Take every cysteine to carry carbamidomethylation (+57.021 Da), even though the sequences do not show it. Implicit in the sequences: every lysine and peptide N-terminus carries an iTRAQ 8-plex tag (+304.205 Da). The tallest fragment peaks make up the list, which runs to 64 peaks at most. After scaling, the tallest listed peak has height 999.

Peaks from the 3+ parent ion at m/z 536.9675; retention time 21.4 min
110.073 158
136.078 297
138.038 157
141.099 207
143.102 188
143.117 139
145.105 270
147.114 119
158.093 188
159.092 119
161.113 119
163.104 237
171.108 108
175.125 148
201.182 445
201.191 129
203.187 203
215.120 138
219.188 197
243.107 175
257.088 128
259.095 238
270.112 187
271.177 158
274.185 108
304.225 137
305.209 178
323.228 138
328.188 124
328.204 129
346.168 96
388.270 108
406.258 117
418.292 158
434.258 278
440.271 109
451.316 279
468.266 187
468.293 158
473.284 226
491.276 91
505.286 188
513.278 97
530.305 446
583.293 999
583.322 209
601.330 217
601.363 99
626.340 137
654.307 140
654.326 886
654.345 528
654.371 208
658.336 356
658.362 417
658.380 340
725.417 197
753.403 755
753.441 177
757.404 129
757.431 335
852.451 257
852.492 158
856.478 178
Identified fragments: y5 = 473.284; y6 +G = 530.305; y7 +A = 601.330; y8 +G = 658.362; y9 +V = 757.431; b2 +YD = 583.293; b3 +A = 654.345; b4 +V = 753.403; b5 +V = 852.492; y1-NH3 = 158.093; y2-NH3 = 271.177; y3-NH3 = 328.204; y6-NH3 = 513.278; y12-NH3 2+ = 505.286; a3 = 626.340; a4 = 725.417; GAGG internal = 243.107; immonium Y = 136.078
Best match: YDAVVVGAGGAGLR [0.99]
Modifications: only the fixed ones
Elemental formula: C64[13C]7H117N20[15N]O21
Calculated mass: 1607.8938 Da
Intensity explained: 39%
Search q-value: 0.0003
Order not fixed by the main ion series: Y1-D2, G10-R14

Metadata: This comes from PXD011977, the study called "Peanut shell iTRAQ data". Species of origin: Arachis hypogaea. Experimental condition: run type: fraction series; material: shell; extract: high-pH reversed-phase peptide fraction; itraq channels: mixed treatment conditions. Proteolysis: trypsin. The instrument was TripleTOF 5600.